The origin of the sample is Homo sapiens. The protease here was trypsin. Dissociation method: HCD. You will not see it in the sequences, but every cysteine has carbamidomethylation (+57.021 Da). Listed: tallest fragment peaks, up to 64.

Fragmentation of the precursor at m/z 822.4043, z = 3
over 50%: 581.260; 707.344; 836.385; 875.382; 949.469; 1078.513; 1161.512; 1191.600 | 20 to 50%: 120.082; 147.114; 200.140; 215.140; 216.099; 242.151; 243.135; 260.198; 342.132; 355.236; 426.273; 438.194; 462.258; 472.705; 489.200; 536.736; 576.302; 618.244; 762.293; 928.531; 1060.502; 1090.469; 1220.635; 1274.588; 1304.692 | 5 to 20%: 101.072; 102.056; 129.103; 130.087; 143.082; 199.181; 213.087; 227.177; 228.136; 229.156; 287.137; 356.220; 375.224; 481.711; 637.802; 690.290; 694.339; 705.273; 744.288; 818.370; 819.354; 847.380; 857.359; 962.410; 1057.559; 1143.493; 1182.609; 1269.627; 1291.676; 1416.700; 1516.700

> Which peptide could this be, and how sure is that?
PDEFESGISQALLELEMNSDLK
Match probability: 0.99
Other possibilities: none close

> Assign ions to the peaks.
y1 (147.114), y2 (260.198), y3 (375.224), y4 (462.258), y5 (576.302), y6 (707.344), y7 (836.385), y8 (949.469), y9 (1078.513), y10 (1191.600), y11 (1304.692), b2 (213.087), b3 (342.132), b4 (489.200), b5 (618.244), b6 (705.273), b7 (762.293), b8 (875.382), b9 (962.410), b10 (1090.469), b11 (1161.512), b12 (1274.588), y1-H2O (129.103), y1-NH3 (130.087), y7-H2O (818.370), y7-NH3 (819.354), y9-H2O (1060.502), b7-H2O (744.288), b11-H2O (1143.493), internal LL-CO (199.181), internal LE-CO (215.140), internal SQ (216.099), internal LL (227.177), internal LE (243.135), internal SQA (287.137), internal LLE (356.220), internal QALL (426.273), immonium Q (101.072), immonium E (102.056), immonium F (120.082)

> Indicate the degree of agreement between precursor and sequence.
Expected m/z 822.3966; deviation +9.4 ppm.